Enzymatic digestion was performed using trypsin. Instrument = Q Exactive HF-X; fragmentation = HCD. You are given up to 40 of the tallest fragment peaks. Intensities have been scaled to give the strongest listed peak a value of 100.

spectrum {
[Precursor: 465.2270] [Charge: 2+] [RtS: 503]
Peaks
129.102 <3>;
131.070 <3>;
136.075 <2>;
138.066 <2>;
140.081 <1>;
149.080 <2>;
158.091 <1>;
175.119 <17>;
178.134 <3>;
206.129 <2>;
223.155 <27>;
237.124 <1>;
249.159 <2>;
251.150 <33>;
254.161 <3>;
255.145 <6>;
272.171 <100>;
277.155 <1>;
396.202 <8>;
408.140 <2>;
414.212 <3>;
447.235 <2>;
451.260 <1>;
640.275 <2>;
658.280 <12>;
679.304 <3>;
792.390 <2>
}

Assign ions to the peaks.
175.119	y1 +R
272.171	y2 +P
679.304	y5 +YED
792.390	y6 +L
251.150	b2 +HL
414.212	b3 +Y
658.280	b5 +ED
158.091	y1-NH3
254.161	y2-H2O
255.145	y2-NH3
396.202	b3-H2O
640.275	b5-H2O
223.155	a2
249.159	int. LY-CO
277.155	int. LY
408.140	int. YED
136.075	immonium Y

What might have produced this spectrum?
HLYEDPR, 0.99

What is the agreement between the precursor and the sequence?
By calculation the m/z is 465.2274, which means an error of -0.9 ppm.

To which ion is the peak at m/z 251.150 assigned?
Ion: b2. m/z: 251.150. Corresponds to the first 2 residues (HL), charge 1+.

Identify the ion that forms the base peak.
That's y2 at m/z 272.171, in other words the last 2 residues (PR), charge 1+.